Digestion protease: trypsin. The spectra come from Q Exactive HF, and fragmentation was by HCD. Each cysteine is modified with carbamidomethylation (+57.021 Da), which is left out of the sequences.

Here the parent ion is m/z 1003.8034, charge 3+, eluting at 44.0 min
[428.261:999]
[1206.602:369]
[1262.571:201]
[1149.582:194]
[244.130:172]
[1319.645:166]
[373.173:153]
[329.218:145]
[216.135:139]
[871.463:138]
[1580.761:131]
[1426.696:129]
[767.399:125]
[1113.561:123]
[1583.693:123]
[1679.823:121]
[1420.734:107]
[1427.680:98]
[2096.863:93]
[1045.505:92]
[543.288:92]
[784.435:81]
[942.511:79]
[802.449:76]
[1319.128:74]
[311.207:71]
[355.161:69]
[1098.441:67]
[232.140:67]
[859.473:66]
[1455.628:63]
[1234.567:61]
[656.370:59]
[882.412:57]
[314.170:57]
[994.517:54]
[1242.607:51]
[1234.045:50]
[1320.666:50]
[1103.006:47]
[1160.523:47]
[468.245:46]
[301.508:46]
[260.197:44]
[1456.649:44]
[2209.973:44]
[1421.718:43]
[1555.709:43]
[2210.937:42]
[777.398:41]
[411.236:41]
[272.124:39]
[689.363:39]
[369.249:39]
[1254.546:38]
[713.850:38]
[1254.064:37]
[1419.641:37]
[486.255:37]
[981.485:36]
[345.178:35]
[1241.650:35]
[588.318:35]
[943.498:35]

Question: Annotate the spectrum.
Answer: y2 +GR at 232.140 | y4 +PV at 428.261 | y6 +LD at 656.370 | y7 +Q at 784.435 | y8 +S at 871.463 | y9 +A at 942.511 | y11 +GN at 1113.561 | y12 +E at 1242.607 | y14 +PS at 1426.696 | y14++ at 713.850 | y19++ at 1045.505 | y20++ +D at 1103.006 | y21++ +D at 1160.523 | y23++ +GF at 1262.571 | y24++ +L at 1319.128 | b3 +TAA at 244.130 | b4 +E at 373.173 | b5 +L at 486.255 | b6 +G at 543.288 | b13 at 1455.628 | b14 +Q at 1583.693 | b23++ at 1234.045 | y4-NH3 at 411.236 | y7-NH3 at 767.399 | y23-NH3++ at 1254.064 | b4-H2O at 355.161 | b5-H2O at 468.245 | a3 at 216.135 | a4 at 345.178 | a14 at 1555.709 | internal AAE at 272.124 | internal AEL at 314.170

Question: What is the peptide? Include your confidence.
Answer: TAAELGFDDSRYEQPSEGNASQLDPVGR
Reliability: secure
Looks chimeric with: SKIVCTLGPAVDSYEQLK, 2+, precursor 1004.53. Ions: y2 at 260.197 | b3 at 329.218 | b5 at 588.318 | b6 at 689.363 | b7 at 802.449 | b8 at 859.473 | y8 at 981.485 | y10 at 1149.582 | y11 at 1206.602 | b12 at 1241.650 | y13 at 1420.734 | y14 at 1580.761 | y15 at 1679.823